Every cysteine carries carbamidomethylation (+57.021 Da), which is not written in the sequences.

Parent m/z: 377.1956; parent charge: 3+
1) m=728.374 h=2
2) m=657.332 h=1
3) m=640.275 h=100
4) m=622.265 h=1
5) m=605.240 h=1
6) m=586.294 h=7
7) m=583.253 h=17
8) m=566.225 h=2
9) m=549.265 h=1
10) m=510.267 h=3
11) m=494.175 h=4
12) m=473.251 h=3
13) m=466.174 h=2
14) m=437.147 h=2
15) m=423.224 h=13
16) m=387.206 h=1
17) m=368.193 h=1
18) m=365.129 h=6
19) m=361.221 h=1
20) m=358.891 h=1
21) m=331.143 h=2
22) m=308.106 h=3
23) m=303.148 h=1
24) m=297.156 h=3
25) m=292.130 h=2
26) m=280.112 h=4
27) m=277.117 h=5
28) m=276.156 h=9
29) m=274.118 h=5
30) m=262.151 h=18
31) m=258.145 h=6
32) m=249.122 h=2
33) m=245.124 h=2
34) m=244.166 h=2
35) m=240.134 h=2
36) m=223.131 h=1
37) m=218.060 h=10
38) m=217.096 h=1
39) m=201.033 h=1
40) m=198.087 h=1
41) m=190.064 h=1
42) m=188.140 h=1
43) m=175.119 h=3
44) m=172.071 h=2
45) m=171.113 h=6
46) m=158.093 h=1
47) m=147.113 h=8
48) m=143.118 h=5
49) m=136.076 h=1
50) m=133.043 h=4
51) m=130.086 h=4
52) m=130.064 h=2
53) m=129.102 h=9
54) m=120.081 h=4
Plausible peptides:
  KSWAAGD[-18.0106]AVSR (confidence 40%)
Precursor neutral mass: 1128.565 Da
Identified fragments: y2 at 262.151, y6 at 586.294, b4 at 473.251, y1 at 175.119, y2-17 at 245.124, y8 at 728.374, y7 at 657.332, y3 at 361.221, y1-17 at 158.093, a2 at 188.140

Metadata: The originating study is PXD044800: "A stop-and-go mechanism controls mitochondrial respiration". The sample under study is from Saccharomyces cerevisiae. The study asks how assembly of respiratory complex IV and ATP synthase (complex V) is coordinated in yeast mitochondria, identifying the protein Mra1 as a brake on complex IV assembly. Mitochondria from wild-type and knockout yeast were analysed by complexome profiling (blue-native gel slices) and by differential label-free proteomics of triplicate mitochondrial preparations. Conditions of this sample: material: mitochondria. The enzyme used for digestion was trypsin. Mass spectrometer: Orbitrap Exploris 480.